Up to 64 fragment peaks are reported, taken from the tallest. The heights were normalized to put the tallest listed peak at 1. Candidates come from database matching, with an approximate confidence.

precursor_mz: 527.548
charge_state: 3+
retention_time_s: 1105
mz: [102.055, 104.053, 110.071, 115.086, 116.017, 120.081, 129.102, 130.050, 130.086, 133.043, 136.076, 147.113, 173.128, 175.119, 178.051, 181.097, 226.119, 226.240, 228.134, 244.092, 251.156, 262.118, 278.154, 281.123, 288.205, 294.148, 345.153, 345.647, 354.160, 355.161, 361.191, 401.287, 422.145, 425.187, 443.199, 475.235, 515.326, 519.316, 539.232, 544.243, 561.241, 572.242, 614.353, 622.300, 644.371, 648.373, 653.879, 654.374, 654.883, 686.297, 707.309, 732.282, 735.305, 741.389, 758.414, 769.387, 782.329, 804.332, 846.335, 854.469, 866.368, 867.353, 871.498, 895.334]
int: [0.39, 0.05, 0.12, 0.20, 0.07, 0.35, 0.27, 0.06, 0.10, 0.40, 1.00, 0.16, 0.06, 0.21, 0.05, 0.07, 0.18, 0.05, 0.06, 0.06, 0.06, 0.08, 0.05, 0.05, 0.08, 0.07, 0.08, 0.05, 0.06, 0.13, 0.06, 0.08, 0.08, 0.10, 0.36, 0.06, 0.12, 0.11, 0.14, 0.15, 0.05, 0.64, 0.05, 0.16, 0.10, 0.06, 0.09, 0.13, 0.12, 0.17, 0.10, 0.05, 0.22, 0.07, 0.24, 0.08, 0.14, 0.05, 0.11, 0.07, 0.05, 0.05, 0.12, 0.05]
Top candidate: GRNDEYC[+57.0215]FNMM[+15.9949]K, weak; else GRNDEYC[+57.0215]FNM[+15.9949]MK, weak
Observed mass: 1579.622 Da
Fragment ions (first sequence): [(102.055, "E immonium"), (104.053, "M immonium"), (120.081, "F immonium"), (129.102, "y1-H2O"), (130.086, "y1-NH3"), (133.043, "C(cam) immonium"), (136.076, "Y immonium"), (147.113, "y1"), (294.148, "y2"), (361.191, "y3-CH4SO"), (425.187, "y3"), (443.199, "b4"), (475.235, "y4-CH4SO"), (539.232, "y4"), (544.243, "a5"), (572.242, "b5"), (622.300, "y5-CH4SO"), (686.297, "y5"), (707.309, "a6"), (735.305, "b6"), (782.329, "y6-CH4SO"), (846.335, "y6"), (895.334, "b7")]

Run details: Proteolytic enzyme: trypsin. Run on Orbitrap Exploris 480.